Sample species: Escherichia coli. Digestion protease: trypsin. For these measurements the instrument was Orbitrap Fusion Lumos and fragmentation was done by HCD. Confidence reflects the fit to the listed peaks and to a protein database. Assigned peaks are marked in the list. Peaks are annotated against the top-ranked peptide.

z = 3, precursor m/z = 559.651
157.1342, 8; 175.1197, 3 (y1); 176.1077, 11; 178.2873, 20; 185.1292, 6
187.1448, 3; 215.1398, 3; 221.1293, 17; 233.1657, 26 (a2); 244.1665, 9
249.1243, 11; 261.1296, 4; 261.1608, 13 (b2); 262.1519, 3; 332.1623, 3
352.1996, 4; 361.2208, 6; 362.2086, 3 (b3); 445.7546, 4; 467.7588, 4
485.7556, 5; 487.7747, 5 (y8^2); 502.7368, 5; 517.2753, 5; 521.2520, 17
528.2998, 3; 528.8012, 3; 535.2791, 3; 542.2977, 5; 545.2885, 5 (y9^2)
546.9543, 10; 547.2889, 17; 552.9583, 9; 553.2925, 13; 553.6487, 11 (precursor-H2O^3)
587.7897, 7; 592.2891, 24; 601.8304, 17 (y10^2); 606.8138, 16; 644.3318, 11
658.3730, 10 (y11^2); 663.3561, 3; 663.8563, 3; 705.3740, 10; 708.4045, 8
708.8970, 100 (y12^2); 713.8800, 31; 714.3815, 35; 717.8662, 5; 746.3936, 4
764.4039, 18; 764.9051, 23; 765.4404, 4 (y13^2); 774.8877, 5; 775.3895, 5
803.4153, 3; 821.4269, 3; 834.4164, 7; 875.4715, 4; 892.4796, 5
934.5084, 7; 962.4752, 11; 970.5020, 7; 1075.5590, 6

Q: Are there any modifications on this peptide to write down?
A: Yes, the peptide has deamidation on N6.

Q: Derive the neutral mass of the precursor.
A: 1675.931 Da, calculated as (m/z − 1.00728) × 3.

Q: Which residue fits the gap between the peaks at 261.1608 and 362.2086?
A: A residue mass of 101.0477, that of threonine (T), matches the observed gap of 101.0478.

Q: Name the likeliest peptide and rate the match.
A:
* FITIIN[+0.9840]NTLSDIRR (confidence 95%)

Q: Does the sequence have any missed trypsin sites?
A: Missed sites: 1, after R13.

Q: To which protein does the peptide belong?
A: Dihydrolipoyllysine-residue acetyltransferase component of pyruvate dehydrogenase complex (aceF, P06959), residues 614 to 627.

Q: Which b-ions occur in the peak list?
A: b2 and b3.

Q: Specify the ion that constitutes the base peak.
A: m/z 708.8970 represents y12^2, namely the last 12 residues (TIINNTLSDIRR), charge 2+.